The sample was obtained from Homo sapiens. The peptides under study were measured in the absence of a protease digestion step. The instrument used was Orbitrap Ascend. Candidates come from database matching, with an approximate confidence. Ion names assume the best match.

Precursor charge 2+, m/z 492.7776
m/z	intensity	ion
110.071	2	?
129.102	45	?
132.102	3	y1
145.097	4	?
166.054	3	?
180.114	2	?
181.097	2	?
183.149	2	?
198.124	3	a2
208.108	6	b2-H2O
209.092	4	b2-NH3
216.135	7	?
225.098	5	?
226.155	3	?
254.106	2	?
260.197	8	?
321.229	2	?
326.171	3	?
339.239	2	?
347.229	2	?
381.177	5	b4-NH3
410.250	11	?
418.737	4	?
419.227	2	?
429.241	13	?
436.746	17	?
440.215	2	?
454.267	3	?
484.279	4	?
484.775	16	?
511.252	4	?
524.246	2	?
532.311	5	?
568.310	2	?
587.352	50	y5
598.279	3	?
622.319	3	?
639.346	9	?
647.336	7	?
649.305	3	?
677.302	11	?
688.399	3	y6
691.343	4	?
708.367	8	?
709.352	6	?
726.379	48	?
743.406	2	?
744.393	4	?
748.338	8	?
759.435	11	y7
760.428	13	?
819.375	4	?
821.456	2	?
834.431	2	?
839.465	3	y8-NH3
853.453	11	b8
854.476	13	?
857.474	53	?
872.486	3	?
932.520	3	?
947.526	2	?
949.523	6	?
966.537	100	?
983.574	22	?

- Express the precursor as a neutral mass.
  983.541 Da. Working: subtract the proton mass 1.00728 from the m/z, then multiply by 2.

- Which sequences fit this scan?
  QPATPTRTI
ID confidence: high, 99%
Lower-ranked matches: none
Another precursor seems to contribute: KPLDNASKL (2+), giving b2 226.155, y2 260.197, b3 339.239, y3 347.229, b4 454.267, y5 532.311, b5 568.310, b6 639.346, y6 647.336, b7 726.379, b8 854.476, y8 857.474